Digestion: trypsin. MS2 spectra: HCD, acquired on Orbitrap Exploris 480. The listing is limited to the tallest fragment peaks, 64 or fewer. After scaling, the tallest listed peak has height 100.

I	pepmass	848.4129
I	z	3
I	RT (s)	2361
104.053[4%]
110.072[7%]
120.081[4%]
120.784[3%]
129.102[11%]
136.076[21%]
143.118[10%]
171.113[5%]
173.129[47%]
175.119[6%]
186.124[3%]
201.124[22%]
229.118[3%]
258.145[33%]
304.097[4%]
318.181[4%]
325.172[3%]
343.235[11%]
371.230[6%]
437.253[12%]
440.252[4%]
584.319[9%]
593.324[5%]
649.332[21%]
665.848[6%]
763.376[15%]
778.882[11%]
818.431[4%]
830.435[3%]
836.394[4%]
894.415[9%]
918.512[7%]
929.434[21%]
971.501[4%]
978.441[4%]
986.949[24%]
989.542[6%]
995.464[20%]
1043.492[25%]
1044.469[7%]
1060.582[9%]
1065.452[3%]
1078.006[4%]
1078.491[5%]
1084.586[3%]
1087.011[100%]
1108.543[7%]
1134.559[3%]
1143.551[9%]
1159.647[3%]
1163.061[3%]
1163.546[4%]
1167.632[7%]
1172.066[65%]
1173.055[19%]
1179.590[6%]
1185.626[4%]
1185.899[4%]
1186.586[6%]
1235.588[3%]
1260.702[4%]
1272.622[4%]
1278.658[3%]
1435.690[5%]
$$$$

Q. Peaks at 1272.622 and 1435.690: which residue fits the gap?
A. The interval measures 163.068 and matches tyrosine (Y), residue mass 163.063.

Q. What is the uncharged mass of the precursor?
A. Multiplying (m/z − 1.00728) by 3 gives a neutral mass of 2542.217 Da.

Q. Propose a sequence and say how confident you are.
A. SLGISIDWDREYITMNPDYVR
Probability correct: 99%

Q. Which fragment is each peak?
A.
m/z 1087.011: y17²⁺
m/z 1172.066: y19²⁺
m/z 173.129: a2
m/z 258.145: b3
m/z 1043.492: y16²⁺
m/z 986.949: y15²⁺
m/z 201.124: b2
m/z 929.434: y14²⁺
m/z 136.076: imm. Y
m/z 649.332: y5
m/z 995.464: y8
m/z 763.376: y6
m/z 437.253: y3
m/z 343.235: a4
m/z 778.882: y12²⁺
m/z 143.118: int(LG-CO)
m/z 1143.551: y18²⁺
m/z 894.415: y7
m/z 1108.543: y9
m/z 371.230: b4
m/z 175.119: y1
m/z 1078.491: y17-NH3²⁺
m/z 171.113: int(LG)
m/z 1435.690: b12
m/z 836.394: y13²⁺
m/z 1272.622: b11
m/z 978.441: y8-NH3
m/z 440.252: b5-H2O
m/z 1163.546: y19-NH3²⁺
m/z 104.053: imm. M
m/z 1078.006: y17-H2O²⁺
m/z 325.172: y5²⁺
m/z 229.118: int(ID)
m/z 1163.061: y19-H2O²⁺
Apparently also in the isolation window: DMGMTVAAGMAIQVTAK [z=2] - b3 304.097, y9 918.512, y10 989.542, y11 1060.582, y12 1159.647, y13 1260.702